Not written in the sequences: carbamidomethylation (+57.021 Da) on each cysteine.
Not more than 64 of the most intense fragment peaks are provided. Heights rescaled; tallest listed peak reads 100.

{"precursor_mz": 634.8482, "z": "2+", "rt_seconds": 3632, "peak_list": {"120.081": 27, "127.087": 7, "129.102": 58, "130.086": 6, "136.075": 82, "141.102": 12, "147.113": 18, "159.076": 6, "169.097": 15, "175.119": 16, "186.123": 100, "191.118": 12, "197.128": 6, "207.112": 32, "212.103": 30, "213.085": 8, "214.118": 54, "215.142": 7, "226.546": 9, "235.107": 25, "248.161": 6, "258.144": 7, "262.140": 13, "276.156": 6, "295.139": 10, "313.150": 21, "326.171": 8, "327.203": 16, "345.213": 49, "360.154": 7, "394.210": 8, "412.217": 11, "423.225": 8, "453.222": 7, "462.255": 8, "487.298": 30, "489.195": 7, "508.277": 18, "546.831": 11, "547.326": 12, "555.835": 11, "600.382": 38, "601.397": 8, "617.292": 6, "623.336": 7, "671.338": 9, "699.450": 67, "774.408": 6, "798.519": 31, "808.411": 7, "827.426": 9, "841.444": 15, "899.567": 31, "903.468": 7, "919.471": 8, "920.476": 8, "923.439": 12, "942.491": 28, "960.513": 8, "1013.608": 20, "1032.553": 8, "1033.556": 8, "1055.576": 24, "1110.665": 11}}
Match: NVITGIYYPTK [confident]
PTMs: none | Formula: C60H93N13O17 | Precursor mass error: +0.5 ppm | Intensity explained: 42% | Backbone bonds with an ion: 8 of 10 | Source protein: Amino acid/amide ABC transporter ATP-binding protein 1, HAAT family (Ferpe_1494, H9UDH0) | Residues: 62-72 | Protein's organism: Fervidobacterium pennivorans | Residues the ladder does not order: N1-V2, G5-I6
Fragment matches: y1-H2O at 129.102 | y1-NH3 at 130.086 | immonium Y at 136.075 | y1 at 147.113 | a2 at 186.123 | b2 at 214.118 | y2 at 248.161 | b3 at 327.203 | y3 at 345.213 | y7-H2O++ at 412.217 | y4 at 508.277 | y5 at 671.338 | y7 at 841.444 | y8 at 942.491 | y9 at 1055.576

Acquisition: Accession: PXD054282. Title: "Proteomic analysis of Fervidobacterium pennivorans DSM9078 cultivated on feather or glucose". Source organism: Fervidobacterium pennivorans DSM 9078. Experimental condition: strain: DSM 9078; genome: CP003260. Proteolysis was carried out with trypsin. MS used: Orbitrap Exploris 480.